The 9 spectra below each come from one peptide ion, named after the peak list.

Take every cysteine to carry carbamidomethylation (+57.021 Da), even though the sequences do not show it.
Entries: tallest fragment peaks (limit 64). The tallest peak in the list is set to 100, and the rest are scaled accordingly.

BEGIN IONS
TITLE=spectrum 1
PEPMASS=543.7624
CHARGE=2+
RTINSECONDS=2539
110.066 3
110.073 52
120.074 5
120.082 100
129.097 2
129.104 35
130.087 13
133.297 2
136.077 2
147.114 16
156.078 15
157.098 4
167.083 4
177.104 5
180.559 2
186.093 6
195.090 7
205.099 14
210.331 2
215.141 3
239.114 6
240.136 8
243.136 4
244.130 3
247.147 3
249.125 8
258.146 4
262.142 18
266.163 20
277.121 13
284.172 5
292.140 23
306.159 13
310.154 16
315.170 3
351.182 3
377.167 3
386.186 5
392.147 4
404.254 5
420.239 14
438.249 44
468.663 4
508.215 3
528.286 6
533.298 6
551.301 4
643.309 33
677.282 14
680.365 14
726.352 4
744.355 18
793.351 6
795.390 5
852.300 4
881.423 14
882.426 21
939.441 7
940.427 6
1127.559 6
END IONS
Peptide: FGSDFEKEK - 99%
Modified residues: none
Precursor mass error: +6.7 ppm
From protein: Interferon regulatory factor 2-binding protein 1 (IRF2BP1, Q8IU81)
Taxon: Homo sapiens
Measured neutral mass: 1085.510 Da
Interpreted peaks:
120.082,imm. F
129.104,y1-H2O
130.087,y1-NH3
147.114,y1
177.104,a2
205.099,b2
258.146,y2-H2O
392.147,internal DFE
404.254,y3
533.298,y4
680.365,y5
793.351,b7-H2O
795.390,y6
882.426,y7
939.441,y8

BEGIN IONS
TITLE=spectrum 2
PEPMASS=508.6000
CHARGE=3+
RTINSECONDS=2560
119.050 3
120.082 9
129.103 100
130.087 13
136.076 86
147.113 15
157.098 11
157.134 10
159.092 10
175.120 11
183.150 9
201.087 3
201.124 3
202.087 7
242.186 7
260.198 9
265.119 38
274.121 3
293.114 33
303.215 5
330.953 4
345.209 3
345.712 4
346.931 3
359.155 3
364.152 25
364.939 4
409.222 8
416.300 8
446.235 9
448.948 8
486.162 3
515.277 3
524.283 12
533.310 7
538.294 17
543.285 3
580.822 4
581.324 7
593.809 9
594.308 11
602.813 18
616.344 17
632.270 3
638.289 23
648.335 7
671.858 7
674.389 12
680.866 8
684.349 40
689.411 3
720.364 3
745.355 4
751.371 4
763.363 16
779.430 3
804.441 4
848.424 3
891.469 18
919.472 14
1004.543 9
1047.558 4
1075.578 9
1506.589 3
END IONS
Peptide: GVYEALKDDSWLK - 99%
Modified residues: none
Precursor mass error: +7.5 ppm
From protein: Malate dehydrogenase, cytoplasmic (MDH1, P40925)
Taxon: Homo sapiens
Measured neutral mass: 1522.778 Da
Interpreted peaks:
129.103,a2
130.087,y1-NH3
136.076,imm. Y
147.113,y1
157.098,b2
159.092,imm. W
201.087,internal EA
242.186,y2-H2O
260.198,y2
265.119,internal YE-CO
274.121,internal SW
293.114,internal YE
359.155,internal KDD
364.152,internal YEA
446.235,y7^2
533.310,y4
538.294,y9^2
593.809,y10-H2O^2
594.308,y10-NH3^2
602.813,y10^2
648.335,y5
684.349,y11^2
745.355,y6-H2O
763.363,y6
891.469,y7
1004.543,y8
1075.578,y9

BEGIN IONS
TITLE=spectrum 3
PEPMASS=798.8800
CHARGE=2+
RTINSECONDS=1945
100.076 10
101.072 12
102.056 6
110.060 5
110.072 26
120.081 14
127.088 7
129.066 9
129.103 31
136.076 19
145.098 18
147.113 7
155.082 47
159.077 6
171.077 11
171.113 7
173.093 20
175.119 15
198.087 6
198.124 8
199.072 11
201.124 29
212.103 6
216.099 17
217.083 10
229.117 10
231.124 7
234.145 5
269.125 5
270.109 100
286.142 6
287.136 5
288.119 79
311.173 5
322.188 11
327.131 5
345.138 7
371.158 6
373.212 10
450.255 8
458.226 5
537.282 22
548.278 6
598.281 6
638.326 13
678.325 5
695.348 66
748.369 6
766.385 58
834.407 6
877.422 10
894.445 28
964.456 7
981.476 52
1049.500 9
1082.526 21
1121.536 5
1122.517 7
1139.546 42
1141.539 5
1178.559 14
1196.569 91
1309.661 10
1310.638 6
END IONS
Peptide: ATDLGGTSQAGTSQRF - 90%
Modified residues: none
Precursor mass error: -5.3 ppm
From protein: Zinc finger CCCH-type antiviral protein 1 (ZC3HAV1, Q7Z2W4)
Taxon: Homo sapiens
Measured neutral mass: 1595.745 Da
Interpreted peaks:
101.072,imm. Q
120.081,imm. F
129.066,internal AG
145.098,a2
155.082,b2-H2O
159.077,internal GT
171.113,internal LG
173.093,b2
198.087,internal SQ-H2O
199.072,internal TD-H2O
201.124,internal DL-CO
216.099,internal SQ
217.083,internal TD
229.117,internal DL
269.125,internal SQA-H2O
270.109,b3-H2O
286.142,internal DLG
287.136,internal SQA
288.119,b3
322.188,y2
458.226,b5
537.282,y4
598.281,b7-H2O
638.326,y5
678.325,y6-NH3
695.348,y6
748.369,y7-H2O
766.385,y7
877.422,y8-NH3
894.445,y8
964.456,y9-NH3
981.476,y9
1082.526,y10
1121.536,y11-H2O
1122.517,y11-NH3
1139.546,y11
1178.559,y12-H2O
1196.569,y12
1309.661,y13

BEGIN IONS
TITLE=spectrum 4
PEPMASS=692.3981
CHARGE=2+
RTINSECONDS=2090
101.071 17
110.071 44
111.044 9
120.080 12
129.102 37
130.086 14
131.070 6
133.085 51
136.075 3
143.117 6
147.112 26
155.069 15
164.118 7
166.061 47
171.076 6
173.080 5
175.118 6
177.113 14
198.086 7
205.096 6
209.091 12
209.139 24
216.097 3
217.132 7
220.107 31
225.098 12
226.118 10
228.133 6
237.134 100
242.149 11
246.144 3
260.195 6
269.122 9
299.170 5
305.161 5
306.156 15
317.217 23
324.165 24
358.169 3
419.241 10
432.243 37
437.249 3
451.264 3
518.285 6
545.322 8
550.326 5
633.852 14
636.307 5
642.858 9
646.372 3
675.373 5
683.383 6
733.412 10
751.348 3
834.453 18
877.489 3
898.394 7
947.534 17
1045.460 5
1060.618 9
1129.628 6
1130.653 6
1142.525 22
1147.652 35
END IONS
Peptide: VHSLLTSTIN(deam)GIK - 90%
Modified residues: deamidation on N10
Precursor mass error: +3.4 ppm
From protein: Unconventional myosin-Vb (MYO5B, Q9ULV0)
Taxon: Homo sapiens
Measured neutral mass: 1382.782 Da
Interpreted peaks:
110.071,imm. H
129.102,y1-H2O
130.086,y1-NH3
147.112,y1
209.139,a2
225.098,internal HS
237.134,b2
260.195,y2
306.156,b3-H2O
317.217,y3
324.165,b3
419.241,b4-H2O
432.243,y4
437.249,b4
451.264,internal HSLL
545.322,y5
550.326,b5
633.852,y12-H2O^2
642.858,y12^2
646.372,y6
683.383,p-H2O^2
733.412,y7
834.453,y8
947.534,y9
1060.618,y10
1147.652,y11

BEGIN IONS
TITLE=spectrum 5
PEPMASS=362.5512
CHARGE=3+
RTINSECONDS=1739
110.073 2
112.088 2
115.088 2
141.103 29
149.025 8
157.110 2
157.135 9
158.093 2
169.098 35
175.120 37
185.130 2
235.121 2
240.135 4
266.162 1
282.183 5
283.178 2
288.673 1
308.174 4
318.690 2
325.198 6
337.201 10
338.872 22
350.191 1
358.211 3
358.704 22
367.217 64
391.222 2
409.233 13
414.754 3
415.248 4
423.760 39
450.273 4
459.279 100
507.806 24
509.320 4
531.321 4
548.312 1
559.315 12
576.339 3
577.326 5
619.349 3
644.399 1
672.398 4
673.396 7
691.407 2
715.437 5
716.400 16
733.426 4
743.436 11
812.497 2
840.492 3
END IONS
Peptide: APALPARPHR - 99%
Modified residues: none
Precursor mass error: +5.9 ppm
Measured neutral mass: 1084.632 Da
Interpreted peaks:
110.073,imm. H
112.088,imm. R-NH3
141.103,a2
157.110,y1-H2O
157.135,internal AL-CO
158.093,y1-NH3
169.098,b2
175.120,y1
185.130,internal AL
235.121,internal PH
240.135,b3
282.183,internal PAL
318.690,y5^2
325.198,internal PAR
338.872,y9^3
358.704,y6-NH3^2
367.217,y6^2
391.222,y3-H2O
409.233,y3
415.248,y7-NH3^2
423.760,y7^2
450.273,b5
459.279,y8^2
507.806,y9^2
548.312,y4-NH3
559.315,internal PARPH
619.349,y5-NH3
716.400,y6-NH3
733.426,y6

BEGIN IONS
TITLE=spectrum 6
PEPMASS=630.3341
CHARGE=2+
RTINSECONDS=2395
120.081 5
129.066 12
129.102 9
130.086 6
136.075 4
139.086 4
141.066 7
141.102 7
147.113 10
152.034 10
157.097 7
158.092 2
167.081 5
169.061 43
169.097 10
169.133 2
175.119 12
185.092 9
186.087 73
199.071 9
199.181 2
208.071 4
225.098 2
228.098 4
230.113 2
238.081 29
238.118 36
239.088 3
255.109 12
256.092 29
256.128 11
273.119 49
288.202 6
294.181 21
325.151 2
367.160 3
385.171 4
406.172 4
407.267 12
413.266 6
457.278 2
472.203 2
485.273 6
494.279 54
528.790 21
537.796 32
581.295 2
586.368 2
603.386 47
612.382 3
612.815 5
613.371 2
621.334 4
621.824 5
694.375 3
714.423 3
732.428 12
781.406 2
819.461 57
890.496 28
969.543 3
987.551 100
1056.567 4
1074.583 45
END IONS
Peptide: GQSPASEPVLFK - 99%
Modified residues: none
Precursor mass error: -1.7 ppm
From protein: Fibronectin type III domain-containing protein 5 (FNDC5, Q8NAU1)
Taxon: Homo sapiens
Measured neutral mass: 1258.654 Da
Interpreted peaks:
120.081,imm. F
129.102,y1-H2O
130.086,y1-NH3
141.102,internal PA-CO
147.113,y1
157.097,internal SP-CO
158.092,a2
167.081,internal SP-H2O
169.061,b2-NH3
169.097,internal PA
185.092,internal SP
186.087,b2
238.118,internal SPA-H2O
255.109,b3-H2O
256.092,b3-NH3
256.128,internal SPA
273.119,b3
294.181,y2
385.171,internal PASE
407.267,y3
457.278,internal PVLF
485.273,y9-H2O^2
494.279,y9^2
528.790,y10-H2O^2
537.796,y10^2
581.295,internal PASEPV
603.386,y5
621.334,p-H2O^2
621.824,p-NH3^2
714.423,y6-H2O
732.428,y6
819.461,y7
890.496,y8
969.543,y9-H2O
987.551,y9
1056.567,y10-H2O
1074.583,y10

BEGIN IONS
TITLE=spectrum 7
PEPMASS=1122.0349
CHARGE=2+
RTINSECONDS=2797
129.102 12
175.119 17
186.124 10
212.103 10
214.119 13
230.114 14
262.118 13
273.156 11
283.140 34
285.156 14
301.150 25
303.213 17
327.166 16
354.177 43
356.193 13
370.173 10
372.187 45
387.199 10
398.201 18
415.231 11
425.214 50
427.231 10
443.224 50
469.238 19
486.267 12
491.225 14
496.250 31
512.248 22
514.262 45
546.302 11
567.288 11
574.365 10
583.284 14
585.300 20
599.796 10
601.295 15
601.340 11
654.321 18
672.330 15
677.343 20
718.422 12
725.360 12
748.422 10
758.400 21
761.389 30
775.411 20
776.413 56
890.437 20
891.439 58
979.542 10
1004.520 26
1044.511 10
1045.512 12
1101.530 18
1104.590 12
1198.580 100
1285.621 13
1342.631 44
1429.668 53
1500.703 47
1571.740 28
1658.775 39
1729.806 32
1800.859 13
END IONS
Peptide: AAASAAAASAASGSPGPGEGSAGGEKR - 99%
Modified residues: none
Precursor mass error: -1.0 ppm
From protein: Transcription intermediary factor 1-beta (TRIM28, Q13263)
Taxon: Homo sapiens
Measured neutral mass: 2242.055 Da
Interpreted peaks:
175.119,y1
186.124,a3
212.103,internal GPG
214.119,b3
230.114,internal AAS
273.156,a4
283.140,b4-H2O
285.156,internal AAAA
301.150,b4
303.213,y2
354.177,b5-H2O
372.187,b5
415.231,y3-NH3
425.214,b6-H2O
443.224,b6
486.267,a7
496.250,b7-H2O
514.262,b7
546.302,y5
567.288,b8-H2O
585.300,b8
599.796,y13^2
654.321,b9-H2O
672.330,b9
725.360,b10-H2O
761.389,y8
890.437,y9
1044.511,y11
1045.512,y11 iso1
1101.530,y12
1198.580,y13
1285.621,y14
1342.631,y15
1429.668,y16
1500.703,y17
1571.740,y18
1658.775,y19
1729.806,y20
1800.859,y21

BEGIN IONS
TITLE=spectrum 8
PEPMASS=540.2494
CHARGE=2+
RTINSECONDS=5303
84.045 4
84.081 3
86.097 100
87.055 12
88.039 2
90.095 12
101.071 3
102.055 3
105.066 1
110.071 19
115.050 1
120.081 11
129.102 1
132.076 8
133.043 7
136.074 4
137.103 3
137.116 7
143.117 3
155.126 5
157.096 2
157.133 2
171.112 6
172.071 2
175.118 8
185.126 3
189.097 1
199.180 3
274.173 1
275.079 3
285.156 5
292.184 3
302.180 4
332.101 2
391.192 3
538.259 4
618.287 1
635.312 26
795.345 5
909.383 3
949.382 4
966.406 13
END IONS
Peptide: IGNCPFSQ(deam)R - 99%
Modified residues: deamidation on Q8
Precursor mass error: -2.2 ppm
Measured neutral mass: 1078.484 Da
Interpreted peaks:
86.097,imm. L/I
87.055,imm. N
120.081,imm. F
133.043,imm. C(cam)
143.117,a2
171.112,b2
172.071,internal GN
175.118,y1
275.079,internal NC
285.156,b3
332.101,internal GNC
391.192,y3
538.259,y4
618.287,y5-NH3
635.312,y5
795.345,y6
909.383,y7
949.382,y8-NH3
966.406,y8

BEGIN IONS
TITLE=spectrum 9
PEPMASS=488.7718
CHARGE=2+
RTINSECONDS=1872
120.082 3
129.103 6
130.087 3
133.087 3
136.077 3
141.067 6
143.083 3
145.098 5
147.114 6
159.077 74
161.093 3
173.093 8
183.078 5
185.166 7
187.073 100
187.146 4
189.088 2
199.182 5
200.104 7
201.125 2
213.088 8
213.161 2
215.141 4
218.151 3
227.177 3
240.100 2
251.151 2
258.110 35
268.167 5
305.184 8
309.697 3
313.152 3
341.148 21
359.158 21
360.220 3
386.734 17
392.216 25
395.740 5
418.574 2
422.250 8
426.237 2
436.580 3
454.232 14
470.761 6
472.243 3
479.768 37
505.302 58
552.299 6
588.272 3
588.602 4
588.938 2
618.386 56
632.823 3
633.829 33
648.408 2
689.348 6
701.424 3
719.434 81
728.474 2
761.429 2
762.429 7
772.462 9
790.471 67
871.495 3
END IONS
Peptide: DAATIISSAK - 99%
Modified residues: none
Precursor mass error: +5.5 ppm
From protein: Transketolase-like protein 2 (TKTL2, Q9H0I9)
Taxon: Homo sapiens
Measured neutral mass: 975.529 Da
Interpreted peaks:
129.103,y1-H2O
130.087,y1-NH3
143.083,internal AA
145.098,internal AT-CO
147.114,y1
159.077,a2
173.093,internal AT
187.073,b2
187.146,internal TI-CO
199.182,internal II-CO
201.125,y2-NH3
215.141,internal TI
218.151,y2
227.177,internal II
240.100,b3-H2O
258.110,b3
305.184,y3
309.697,y6^2
341.148,b4-H2O
359.158,b4
360.220,y7^2
386.734,y8-H2O^2
392.216,y4
395.740,y8^2
422.250,y9-H2O^2
454.232,b5-H2O
472.243,b5
479.768,p-H2O^2
505.302,y5
618.386,y6
701.424,y7-H2O
719.434,y7
772.462,y8-H2O
790.471,y8

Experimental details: The biological source of the sample is Homo sapiens. Fragmented using HCD.